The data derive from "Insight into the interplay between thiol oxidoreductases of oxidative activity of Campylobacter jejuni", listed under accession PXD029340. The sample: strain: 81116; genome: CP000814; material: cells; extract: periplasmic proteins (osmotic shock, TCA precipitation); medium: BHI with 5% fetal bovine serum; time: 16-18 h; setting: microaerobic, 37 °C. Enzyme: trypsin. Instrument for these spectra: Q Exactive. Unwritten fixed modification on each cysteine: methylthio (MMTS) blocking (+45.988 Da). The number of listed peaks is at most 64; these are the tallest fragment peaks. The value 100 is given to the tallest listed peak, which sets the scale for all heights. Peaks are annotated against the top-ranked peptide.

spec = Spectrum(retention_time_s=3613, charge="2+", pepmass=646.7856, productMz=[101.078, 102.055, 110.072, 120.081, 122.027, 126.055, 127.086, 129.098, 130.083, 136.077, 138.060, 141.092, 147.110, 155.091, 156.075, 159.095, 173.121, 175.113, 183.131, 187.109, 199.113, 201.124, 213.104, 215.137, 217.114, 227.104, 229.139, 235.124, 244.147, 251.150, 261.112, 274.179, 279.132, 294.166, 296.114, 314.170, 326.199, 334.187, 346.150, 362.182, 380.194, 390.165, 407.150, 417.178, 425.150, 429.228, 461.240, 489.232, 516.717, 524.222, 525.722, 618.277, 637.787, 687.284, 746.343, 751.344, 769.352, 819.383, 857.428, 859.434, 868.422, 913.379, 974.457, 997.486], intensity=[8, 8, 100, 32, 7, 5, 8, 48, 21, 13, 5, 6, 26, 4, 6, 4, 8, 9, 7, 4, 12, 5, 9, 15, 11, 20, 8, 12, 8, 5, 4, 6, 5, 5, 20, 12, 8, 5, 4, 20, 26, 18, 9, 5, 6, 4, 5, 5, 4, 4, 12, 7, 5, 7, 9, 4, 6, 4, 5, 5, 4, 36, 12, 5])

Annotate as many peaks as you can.
102.06 → a1
110.07 → imm H
136.08 → imm Y
147.11 → y1
215.14 → a2
227.10 → int(PE)
251.15 → int(IH)
296.11 → y2
362.18 → b3-H2O
380.19 → b3
390.17 → int(PEY)
425.15 → y3
489.23 → int(PEYV)
516.72 → y8-H2O^2
524.22 → y4
525.72 → y8^2
618.28 → int(PEYVE)
637.79 → p-H2O^2
687.28 → y5
751.34 → b6-H2O
769.35 → b6
868.42 → b7
913.38 → y7

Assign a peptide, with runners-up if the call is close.
#1 EIHPEYVECK	0.99